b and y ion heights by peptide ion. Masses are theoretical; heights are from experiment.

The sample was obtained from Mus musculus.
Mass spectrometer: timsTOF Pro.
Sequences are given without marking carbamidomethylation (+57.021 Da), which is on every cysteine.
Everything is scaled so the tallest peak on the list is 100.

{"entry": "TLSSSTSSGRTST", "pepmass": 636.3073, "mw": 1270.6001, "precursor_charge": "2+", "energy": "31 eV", "msms": [[302.171, 49, "b3"], [389.203, 29, "b4"], [464.246, 40, "y4"], [476.235, 40, "b5"], [521.268, 44, "y5"], [608.300, 71, "y6"], [664.315, 26, "b7"], [695.332, 70, "y7"], [751.347, 33, "b8"], [796.380, 81, "y8"], [883.412, 71, "y9"], [964.469, 56, "b10"], [970.444, 68, "y10"], [1057.476, 100, "y11"], [1065.517, 35, "b11"]]}

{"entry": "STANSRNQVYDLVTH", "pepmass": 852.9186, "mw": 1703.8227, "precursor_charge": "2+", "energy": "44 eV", "msms": [[356.193, 100, "y3"], [469.277, 70, "y4"], [584.304, 55, "y5"], [617.300, 58, "b6"], [731.343, 42, "b7"], [747.367, 48, "y6"], [846.436, 63, "y7"], [859.402, 11, "b8"], [958.470, 52, "b9"], [974.494, 25, "y8"]]}

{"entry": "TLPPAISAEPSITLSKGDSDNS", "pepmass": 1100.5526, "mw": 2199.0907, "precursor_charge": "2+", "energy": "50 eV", "msms": [[480.282, 100, "b5"], [593.366, 75, "b6"], [594.200, 84, "y6"], [751.435, 31, "b8"], [809.327, 92, "y8"]]}

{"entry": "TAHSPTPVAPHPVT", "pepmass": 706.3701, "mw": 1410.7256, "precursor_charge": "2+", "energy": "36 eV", "msms": [[310.151, 100, "b3"], [316.187, 70, "y3"], [397.183, 95, "b4"], [494.236, 36, "b5"], [550.298, 56, "y5"], [595.283, 67, "b6"], [621.336, 35, "y6"], [791.405, 44, "b8"], [817.457, 73, "y8"], [862.442, 51, "b9"], [1015.557, 50, "y10"], [1096.553, 38, "b11"], [1102.589, 100, "y11"]]}

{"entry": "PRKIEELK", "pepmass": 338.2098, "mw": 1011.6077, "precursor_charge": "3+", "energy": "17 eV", "msms": [[377.216, 100, "b6²⁺"], [382.256, 70, "b3"], [389.239, 27, "y3"], [495.340, 44, "b4"], [518.282, 45, "y4"], [624.383, 11, "b5"], [631.366, 52, "y5"], [753.425, 19, "b6"], [759.461, 34, "y6"]]}

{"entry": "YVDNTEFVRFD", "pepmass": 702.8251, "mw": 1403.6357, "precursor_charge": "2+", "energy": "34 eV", "msms": [[378.166, 39, "b3"], [437.214, 58, "y3"], [492.209, 24, "b4"], [536.283, 35, "y4"], [593.257, 24, "b5"], [683.351, 100, "y5"], [722.299, 28, "b6"], [812.394, 90, "y6"], [869.368, 14, "b7"], [913.441, 43, "y7"], [968.436, 21, "b8"], [1027.484, 42, "y8"]]}